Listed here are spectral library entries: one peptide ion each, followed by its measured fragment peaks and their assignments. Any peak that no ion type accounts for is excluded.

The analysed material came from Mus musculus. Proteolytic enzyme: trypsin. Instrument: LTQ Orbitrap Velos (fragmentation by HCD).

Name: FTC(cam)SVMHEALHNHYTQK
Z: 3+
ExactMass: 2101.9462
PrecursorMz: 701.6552
mzs: [147.11, 221.13, 231.11, 249.13, 257.16, 275.17, 320.14, 329.13, 338.14, 347.14, 376.22, 391.14, 398.15, 415.17, 451.23, 469.18, 521.27, 539.28, 658.33, 676.34, 689.34, 773.36, 790.38, 839.40, 910.41, 1040.53, 1111.56, 1223.57, 1240.61, 1377.66]
intensities: [236, 999, 256, 319, 236, 153, 185, 493, 158, 399, 597, 213, 284, 194, 200, 166, 143, 379, 132, 371, 180, 154, 328, 144, 168, 145, 271, 126, 207, 129]
annotation: ["y1+", "a2+", "b2-H2O+", "b2+", "y2-H2O+", "y2+", "internal HEA-H2O", "internal C(cam)SV-H2O", "internal HEA", "internal C(cam)SV", "y3+", "b3-H2O+", "internal MHE", "internal NHY", "internal HEAL", "internal MHEA", "y4-H2O+", "y4+", "y5-H2O+", "y5+", "y11++", "y6-NH3+", "y6+", "y14-NH3++", "y7-NH3+", "y8+", "y9+", "y10-NH3+", "y10+", "y11+"]
Confidence: 99%

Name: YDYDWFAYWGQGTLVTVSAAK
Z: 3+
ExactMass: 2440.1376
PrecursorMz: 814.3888
mzs: [201.12, 218.15, 289.19, 376.22, 576.33, 675.41, 743.27, 788.49, 890.34, 933.38, 946.55, 961.38, 1124.46]
intensities: [344, 219, 208, 532, 623, 471, 218, 200, 437, 157, 297, 999, 683]
annotation: ["y2-NH3+", "y2+", "y3+", "y4+", "y6+", "y7+", "b5+", "y8+", "b6+", "a7+", "y10+", "b7+", "b8+"]
Confidence: 99%